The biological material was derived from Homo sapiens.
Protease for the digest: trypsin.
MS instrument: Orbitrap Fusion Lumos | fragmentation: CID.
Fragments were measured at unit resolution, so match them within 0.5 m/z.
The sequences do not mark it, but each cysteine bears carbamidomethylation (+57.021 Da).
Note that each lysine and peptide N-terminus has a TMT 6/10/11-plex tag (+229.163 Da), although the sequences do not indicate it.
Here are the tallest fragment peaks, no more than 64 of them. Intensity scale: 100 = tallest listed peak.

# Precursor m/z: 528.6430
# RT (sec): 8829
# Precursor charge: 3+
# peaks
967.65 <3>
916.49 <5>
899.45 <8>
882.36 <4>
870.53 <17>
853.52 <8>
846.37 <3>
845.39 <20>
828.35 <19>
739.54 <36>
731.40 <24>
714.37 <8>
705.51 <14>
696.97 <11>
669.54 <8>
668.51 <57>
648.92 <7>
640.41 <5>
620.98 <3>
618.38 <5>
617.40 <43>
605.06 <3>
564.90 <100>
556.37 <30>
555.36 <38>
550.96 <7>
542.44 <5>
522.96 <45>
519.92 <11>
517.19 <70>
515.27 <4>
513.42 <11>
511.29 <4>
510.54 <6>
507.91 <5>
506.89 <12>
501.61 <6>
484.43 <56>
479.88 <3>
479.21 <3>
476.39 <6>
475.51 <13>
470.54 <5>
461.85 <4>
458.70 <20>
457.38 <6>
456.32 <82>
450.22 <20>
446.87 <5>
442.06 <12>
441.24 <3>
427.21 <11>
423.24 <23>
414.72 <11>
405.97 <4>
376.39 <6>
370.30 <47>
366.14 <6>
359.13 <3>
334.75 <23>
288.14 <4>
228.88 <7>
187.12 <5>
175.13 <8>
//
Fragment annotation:
- b8 2+, 564.90
- y4, 456.32
- b4, 668.51
- b5 2+, 370.30
- parent-H2O 3+, 522.96
- b3, 555.36
- b5, 739.54
- y6, 731.40
- y7 2+, 423.24
- b4 2+, 334.75
- y7, 845.39
- y8 2+, 458.70
- y7-NH3, 828.35
- b11 2+, 705.51
- b6 2+, 427.21
- y8-NH3, 899.45
- b4 iso1, 669.54
- b6, 853.52
- y1, 175.13
- y6-NH3, 714.37
- b10 2+, 648.92
- y6 2+, 366.14
- y4 iso1, 457.38
- y8, 916.49
- y9 2+, 515.27
- y2, 288.14
- y7 iso1, 846.37
Proposed peptide: LVILANN(+0.98)CPALR
Match confidence: 90%
Modified residues: deamidation on N7
Molecular formula: C67[13C]4H123N18[15N]O19S
Calculated mass: 1582.9068 Da
Precursor error: +0.2 ppm
Explained intensity: 60%
Backbone bonds with an ion: 7 of 11
From protein: Large ribosomal subunit protein eL30 (RPL30, P62888)
Position in protein: 45-56
Taxon: Homo sapiens
Neutral mass: 1582.907 Da
Residues whose order the peaks leave open: L1-I3, N7-C8, P9-A10